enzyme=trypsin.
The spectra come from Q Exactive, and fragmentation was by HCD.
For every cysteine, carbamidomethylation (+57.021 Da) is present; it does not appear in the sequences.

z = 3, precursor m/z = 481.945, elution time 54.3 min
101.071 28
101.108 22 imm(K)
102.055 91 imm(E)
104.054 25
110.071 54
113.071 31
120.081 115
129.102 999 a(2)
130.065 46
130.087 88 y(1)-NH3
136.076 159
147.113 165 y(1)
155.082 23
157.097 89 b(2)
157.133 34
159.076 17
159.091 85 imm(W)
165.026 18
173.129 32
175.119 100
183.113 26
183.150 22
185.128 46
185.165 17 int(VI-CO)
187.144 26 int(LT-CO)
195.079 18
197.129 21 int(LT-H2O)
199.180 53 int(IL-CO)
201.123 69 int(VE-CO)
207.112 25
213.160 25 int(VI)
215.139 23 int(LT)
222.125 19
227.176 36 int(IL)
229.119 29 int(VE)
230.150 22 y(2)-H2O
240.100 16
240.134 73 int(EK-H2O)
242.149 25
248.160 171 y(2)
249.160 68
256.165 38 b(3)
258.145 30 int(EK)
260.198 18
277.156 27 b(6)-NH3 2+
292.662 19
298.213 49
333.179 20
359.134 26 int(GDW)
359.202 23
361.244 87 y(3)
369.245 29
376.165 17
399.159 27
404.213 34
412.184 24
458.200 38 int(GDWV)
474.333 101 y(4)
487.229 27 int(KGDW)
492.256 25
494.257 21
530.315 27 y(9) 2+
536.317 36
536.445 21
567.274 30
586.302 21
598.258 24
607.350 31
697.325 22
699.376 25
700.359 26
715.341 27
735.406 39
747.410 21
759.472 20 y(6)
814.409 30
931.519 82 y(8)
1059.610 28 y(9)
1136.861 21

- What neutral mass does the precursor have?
  The neutral mass is 1442.813 Da, from (m/z − 1.00728) × 3.

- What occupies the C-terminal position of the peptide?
  Lysine, symbol K.

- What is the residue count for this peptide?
  It has 13 residues.

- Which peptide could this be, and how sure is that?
  - GVVEKGDWVILTK, firm, 99%

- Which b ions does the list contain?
  b2 and b3.

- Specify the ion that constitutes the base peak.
  The ion a(2) gives the peak at m/z 129.102; it corresponds to the first 2 residues (GV), charge 1+, minus CO.